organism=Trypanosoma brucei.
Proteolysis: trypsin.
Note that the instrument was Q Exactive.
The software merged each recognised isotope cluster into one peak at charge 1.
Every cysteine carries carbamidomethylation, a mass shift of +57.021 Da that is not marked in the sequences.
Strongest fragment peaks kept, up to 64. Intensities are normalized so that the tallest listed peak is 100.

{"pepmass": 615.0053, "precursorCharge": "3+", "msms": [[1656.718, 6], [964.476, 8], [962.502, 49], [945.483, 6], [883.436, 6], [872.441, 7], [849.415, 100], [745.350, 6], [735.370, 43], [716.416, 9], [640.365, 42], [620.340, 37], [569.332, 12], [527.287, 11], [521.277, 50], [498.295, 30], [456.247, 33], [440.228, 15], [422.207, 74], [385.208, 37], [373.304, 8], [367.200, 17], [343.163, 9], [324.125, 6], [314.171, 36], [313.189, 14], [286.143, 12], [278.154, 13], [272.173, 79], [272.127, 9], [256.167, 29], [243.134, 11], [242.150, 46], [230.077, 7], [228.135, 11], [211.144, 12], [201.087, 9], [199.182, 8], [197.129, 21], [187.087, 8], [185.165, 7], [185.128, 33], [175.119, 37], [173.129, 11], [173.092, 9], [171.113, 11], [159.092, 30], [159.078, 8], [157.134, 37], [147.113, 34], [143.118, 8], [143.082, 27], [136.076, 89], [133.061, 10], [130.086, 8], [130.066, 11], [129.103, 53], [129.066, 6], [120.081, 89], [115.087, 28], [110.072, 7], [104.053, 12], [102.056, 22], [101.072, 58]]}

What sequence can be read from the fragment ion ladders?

A neutral mass of 1841.994 Da follows from the precursor at m/z 615.0053 with charge 3+.

From the C-terminus, the y series, with water plus one proton (19.018) as its origin:
y1 147.113: +128.095 = K
y2 278.154: +131.041 = M
y4 422.207: +144.053 = possibly G + S (order not shown)
y5 521.277: +99.070 = V
y6 620.340: +99.063 = V
y7 735.370: +115.030 = D
y8 849.415: +114.045 = N
y9 962.502: +113.087 = L/I
Difference between MH+ and the last y ion: 880.50 = a gap, left open

b ladder (N-terminus first), start = proton (1.007):
b2 143.082: +142.075 = possibly A + A
b3 256.167: +113.085 = L/I
b4 385.208: +129.041 = possibly E
b5 456.247: +71.039 = A
b6 569.332: +113.085 = L/I
b7 640.365: +71.033 = A

From b 640.365, y 962.502 and the neutral mass: 241.14 = possibly L/I + Q (order not shown)

These steps get as far as <142.075>L<129.041>ALA<241.14>LNDVV<144.053>MK, leaving the gaps open. Leu and Ile weigh the same, so both are written L.

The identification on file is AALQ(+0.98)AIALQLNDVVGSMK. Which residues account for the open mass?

AA accounts for the 142.075 gap (calc. 142.074).
Q(+0.98) accounts for the 129.041 gap (calc. 129.043).
LQ accounts for the 241.14 gap (calc. 241.143).
GS accounts for the 144.053 gap (calc. 144.053).
The peptide's calculated mass is 1841.992 Da.

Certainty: near certain, 99%
Peak labels: 147.113 is y1; 278.154 is y2; 422.207 is y4; 521.277 is y5; 620.340 is y6; 735.370 is y7; 849.415 is y8; 962.502 is y9; 143.082 is b2; 256.167 is b3; 385.208 is b4; 456.247 is b5; 569.332 is b6; 640.365 is b7; 129.103 is y1-H2O; 130.086 is y1-NH3; 945.483 is y9-NH3; 367.200 is b4-H2O; 115.087 is a2; 157.134 is int(AL-CO); 173.092 is int(Q(+0.98)A-CO); 185.128 is int(AL); 201.087 is int(Q(+0.98)A); 228.135 is int(LN); 230.077 is int(ND); 242.150 is int(LQ); 243.134 is int(LQ(+0.98)); 313.189 is int(ALQ); 314.171 is int(ALQ(+0.98)); 343.163 is int(LND); 101.072 is immonium Q; 104.053 is immonium M